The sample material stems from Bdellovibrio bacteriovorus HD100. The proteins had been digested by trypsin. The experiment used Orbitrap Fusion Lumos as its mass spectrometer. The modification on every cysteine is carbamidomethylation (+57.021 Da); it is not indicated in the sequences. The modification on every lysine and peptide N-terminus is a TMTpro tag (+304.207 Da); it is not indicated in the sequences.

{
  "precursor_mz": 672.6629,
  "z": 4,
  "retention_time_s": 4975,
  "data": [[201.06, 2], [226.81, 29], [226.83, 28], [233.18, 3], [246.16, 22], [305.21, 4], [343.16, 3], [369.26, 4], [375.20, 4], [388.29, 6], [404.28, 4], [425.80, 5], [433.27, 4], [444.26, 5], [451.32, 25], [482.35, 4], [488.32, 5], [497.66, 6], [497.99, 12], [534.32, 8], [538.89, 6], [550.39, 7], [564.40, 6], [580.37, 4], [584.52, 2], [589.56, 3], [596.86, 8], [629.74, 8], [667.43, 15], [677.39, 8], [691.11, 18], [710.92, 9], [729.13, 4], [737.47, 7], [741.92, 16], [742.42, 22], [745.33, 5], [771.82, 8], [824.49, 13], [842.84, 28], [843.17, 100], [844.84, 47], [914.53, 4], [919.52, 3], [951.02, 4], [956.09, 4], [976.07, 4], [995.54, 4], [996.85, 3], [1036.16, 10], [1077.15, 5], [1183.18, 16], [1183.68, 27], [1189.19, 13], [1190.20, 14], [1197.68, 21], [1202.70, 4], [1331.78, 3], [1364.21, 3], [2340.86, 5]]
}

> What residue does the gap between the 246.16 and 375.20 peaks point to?
Difference 129.04, in line with glutamate (E) (residue mass 129.04).

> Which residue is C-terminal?
It is arginine (R).

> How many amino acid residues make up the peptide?
18 residues long.

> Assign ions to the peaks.
246.16 y2 +AR; 375.20 y3 +E; 914.53 y8; 1197.68 y11 +PSV; 677.39 y12 2+ +R; 741.92 y13 2+ +E; 919.52 y16 2+ +LLE; 976.07 y17 2+ +L; 369.26 b1 2+ +K; 425.80 b2 2+ +L; 482.35 b3 2+ +L; 538.89 b4 2+ +L; 497.66 b7 3+ +EER; 629.74 b11 3+; 667.43 b12 3+ +L; 1036.16 b13 2+ +A; 691.11 b13 3+; 771.82 b15 3+ +IE; 737.47 b7-NH3 2+; 305.21 cleaved tag; 742.42 y13 2+ 13C

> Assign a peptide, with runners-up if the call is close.
KLLLEERPSVILAIEEAR
Confidence in the match: secure, 99%
Close rivals: nothing close

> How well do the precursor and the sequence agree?
With a calculated m/z of 672.6633, the error comes to -0.6 ppm.

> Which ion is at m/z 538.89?
The signal at m/z 538.89 corresponds to b4 2+, namely the first 4 residues (KLLL), charge 2+.

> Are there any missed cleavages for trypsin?
1, after K1.

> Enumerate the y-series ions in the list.
y2, y3, y8, y11, y12, y13, y16 and y17.